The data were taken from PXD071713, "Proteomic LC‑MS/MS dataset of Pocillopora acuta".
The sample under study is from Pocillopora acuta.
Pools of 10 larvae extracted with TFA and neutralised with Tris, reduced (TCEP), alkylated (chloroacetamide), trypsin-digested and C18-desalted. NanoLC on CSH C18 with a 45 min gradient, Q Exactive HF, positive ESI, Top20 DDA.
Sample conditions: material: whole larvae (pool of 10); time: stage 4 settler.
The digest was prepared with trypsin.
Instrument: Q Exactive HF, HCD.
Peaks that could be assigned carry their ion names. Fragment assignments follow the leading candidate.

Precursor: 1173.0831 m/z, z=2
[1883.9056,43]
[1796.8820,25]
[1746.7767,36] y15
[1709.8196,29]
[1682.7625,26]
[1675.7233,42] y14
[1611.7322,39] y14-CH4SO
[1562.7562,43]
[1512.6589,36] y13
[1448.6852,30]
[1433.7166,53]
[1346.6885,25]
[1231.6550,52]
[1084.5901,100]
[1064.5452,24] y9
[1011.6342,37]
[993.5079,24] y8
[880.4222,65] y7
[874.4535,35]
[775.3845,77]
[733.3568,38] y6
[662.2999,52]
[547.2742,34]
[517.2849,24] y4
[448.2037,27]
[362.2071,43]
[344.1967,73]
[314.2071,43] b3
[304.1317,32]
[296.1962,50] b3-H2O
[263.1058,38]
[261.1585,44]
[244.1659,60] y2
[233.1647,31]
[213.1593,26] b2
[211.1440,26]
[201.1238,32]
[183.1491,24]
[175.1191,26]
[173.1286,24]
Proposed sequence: VLTITAAYDDAM[Oxidation]AIFSEC[Carbamidomethyl]LPK
Probability: 0.90
Mods: oxidation on M12 and carbamidomethylation on C18
Monoisotopic mass: 2344.1331 Da
Mass error: +7.9 ppm
Intensity explained: 32%
Bonds covered: 11 of 20
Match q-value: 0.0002
Protein: K Homology domain-containing protein (pdam_00000794, A0A3M6TVQ0)
Measured neutral mass: 2344.152 Da
Residues whose order the peaks leave open: V1-L2, I4-A6, D9-M12, S16-E17, C18-L19, P20-K21
Looks chimeric with: LFTVSSFESDFPLVLDVDGEK/2 at m/z 1172.58, with 261.16 is b2, 362.21 is b3, 448.20 is y4, 547.27 is y5, 662.30 is y6, 775.38 is y7, 874.45 is y8, 1084.59 is y10, 1231.66 is y11, 1346.69 is y12, 1433.72 is y13, 1562.76 is y14, 1709.82 is y15